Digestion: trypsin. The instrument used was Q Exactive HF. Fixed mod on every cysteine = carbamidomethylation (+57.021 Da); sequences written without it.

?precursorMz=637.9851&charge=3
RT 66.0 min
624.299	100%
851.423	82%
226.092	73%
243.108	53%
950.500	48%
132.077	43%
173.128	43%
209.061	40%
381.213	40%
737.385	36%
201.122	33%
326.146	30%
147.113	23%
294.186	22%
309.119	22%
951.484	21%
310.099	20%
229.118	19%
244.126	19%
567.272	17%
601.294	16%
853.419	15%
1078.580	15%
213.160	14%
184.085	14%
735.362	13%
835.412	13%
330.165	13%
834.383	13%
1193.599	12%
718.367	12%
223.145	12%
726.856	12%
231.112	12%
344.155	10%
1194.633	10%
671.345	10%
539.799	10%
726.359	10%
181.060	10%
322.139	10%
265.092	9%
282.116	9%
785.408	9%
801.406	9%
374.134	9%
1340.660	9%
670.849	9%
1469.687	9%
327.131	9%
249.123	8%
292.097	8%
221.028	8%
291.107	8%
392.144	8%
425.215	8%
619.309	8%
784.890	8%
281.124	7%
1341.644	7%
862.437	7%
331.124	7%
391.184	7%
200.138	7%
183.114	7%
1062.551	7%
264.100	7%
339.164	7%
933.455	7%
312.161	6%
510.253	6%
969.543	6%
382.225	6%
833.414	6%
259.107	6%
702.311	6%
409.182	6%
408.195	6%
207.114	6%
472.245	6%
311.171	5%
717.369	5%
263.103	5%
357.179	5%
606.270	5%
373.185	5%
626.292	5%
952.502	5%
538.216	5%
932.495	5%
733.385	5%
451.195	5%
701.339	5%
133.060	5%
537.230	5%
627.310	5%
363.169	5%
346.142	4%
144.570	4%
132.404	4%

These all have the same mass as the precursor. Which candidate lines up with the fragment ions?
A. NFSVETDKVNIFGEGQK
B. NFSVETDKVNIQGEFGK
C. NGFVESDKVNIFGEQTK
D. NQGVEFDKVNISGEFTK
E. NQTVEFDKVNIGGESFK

Choice E (NQTVEFDKVNIGGESFK).

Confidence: 99%
Peak identities: 147.11 -> y1, 294.19 -> y2, 381.21 -> y3, 510.25 -> y4, 567.27 -> y5, 624.30 -> y6, 737.39 -> y7, 851.42 -> y8, 950.50 -> y9, 1078.58 -> y10, 539.80 -> y10^2+, 1193.60 -> y11, 1340.66 -> y12, 670.85 -> y12^2+, 735.36 -> y13^2+, 784.89 -> y14^2+, 835.41 -> y15^2+, 243.11 -> b2, 344.16 -> b3, 833.41 -> y8-18, 834.38 -> y8-17, 932.50 -> y9-18, 933.46 -> y9-17, 726.36 -> y13-18^2+, 726.86 -> y13-17^2+, 326.15 -> b3-18, 327.13 -> b3-17, 425.22 -> b4-18, 701.34 -> b6-18, 702.31 -> b6-17, 173.13 -> TV-28 internal, 183.11 -> TV-18 internal, 201.12 -> TV internal, 229.12 -> VE internal, 263.10 -> FD internal, 330.17 -> TVE internal, 331.12 -> GGES internal, 357.18 -> IGGE internal, 374.13 -> EFD-18 internal, 392.14 -> EFD internal, 671.35 -> y12^2+ isotope